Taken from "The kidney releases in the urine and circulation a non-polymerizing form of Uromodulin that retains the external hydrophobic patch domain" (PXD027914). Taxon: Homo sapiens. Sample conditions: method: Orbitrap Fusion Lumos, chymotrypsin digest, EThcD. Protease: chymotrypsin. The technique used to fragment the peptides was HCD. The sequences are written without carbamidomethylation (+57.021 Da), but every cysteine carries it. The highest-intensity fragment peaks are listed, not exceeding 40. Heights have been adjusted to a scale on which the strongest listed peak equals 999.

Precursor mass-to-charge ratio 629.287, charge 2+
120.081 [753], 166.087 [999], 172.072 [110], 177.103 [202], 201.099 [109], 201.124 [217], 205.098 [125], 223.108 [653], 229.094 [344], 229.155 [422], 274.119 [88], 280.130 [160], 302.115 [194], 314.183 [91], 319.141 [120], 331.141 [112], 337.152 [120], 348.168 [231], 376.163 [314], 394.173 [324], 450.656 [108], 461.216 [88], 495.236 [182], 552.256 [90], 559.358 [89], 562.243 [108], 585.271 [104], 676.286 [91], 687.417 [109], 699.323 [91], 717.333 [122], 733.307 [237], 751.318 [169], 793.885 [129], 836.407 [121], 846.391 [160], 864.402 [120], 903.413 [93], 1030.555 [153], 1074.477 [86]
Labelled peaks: y1 +F (166.087), y2 +G (223.108), y3 +G (280.130), y4 +G (337.152), y5 +G (394.173), b2 +FG (205.098), b4 +GG (319.141), b5 +G (376.163), b10 (751.318), b11 +I (864.402), b7-18 (562.243), b9-18 (676.286), b10-18 (733.307), b11-18 (846.391), b12-18 (903.413), b15-18 (1074.477), a2 (177.103), a5 (348.168), a11 (836.407), internal-GGG (172.072), internal-GGGG (229.094), immonium F (120.081)
Rank 1: FGGGGFGGGGIGGGGF (99%)
Modified residues: none; Chemical formula: C57H76N16O17; Calculated monoisotopic mass: 1256.5574 Da; Share of listed intensity explained: 69%; Taxon: Homo sapiens; Observed mass: 1256.559 Da; Peptide ends: one end was not made by the enzyme; Order taken from the database: F1-G2, F6-G10